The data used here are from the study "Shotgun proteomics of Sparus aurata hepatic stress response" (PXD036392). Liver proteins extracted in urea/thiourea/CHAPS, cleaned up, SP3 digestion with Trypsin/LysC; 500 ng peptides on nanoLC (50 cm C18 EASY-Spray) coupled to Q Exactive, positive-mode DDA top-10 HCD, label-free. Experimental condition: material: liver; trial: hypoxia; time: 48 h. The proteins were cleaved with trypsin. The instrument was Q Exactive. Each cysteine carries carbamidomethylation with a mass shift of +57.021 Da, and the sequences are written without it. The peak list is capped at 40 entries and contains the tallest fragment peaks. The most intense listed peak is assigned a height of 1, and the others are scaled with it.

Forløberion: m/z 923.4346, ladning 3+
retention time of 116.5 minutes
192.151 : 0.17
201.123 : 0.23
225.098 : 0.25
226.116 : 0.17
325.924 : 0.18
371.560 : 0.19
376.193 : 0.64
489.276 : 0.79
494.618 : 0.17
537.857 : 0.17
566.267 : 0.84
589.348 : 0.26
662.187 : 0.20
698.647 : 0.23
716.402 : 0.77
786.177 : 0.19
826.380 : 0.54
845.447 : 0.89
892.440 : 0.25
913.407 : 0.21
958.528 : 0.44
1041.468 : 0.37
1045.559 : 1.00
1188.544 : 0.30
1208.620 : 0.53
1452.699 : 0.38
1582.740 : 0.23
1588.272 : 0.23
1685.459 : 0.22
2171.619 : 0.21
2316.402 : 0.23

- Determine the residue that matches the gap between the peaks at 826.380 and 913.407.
  The difference is 87.027, which corresponds to serine (S), residue mass 87.032.

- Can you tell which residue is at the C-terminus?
  The residue is arginine (R).

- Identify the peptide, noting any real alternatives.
  HSINNPYSQFQDEYSLEQVINSR [very high, 99%]

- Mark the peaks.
  1045.559 y9, 845.447 y7, 566.267 b5, 489.276 y4, 716.402 y6, 376.193 y3, 826.380 b7, 1208.620 y10, 958.528 y8, 1452.699 y12, 1041.468 b9, 1188.544 b10, 225.098 b2, 201.123 int. SI, 913.407 b8

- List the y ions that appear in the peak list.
  y3, y4, y6, y7, y8, y9, y10 and y12.

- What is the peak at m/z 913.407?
  m/z 913.407 is assigned as b8, that is, the first 8 residues (HSINNPYS), charge 1+.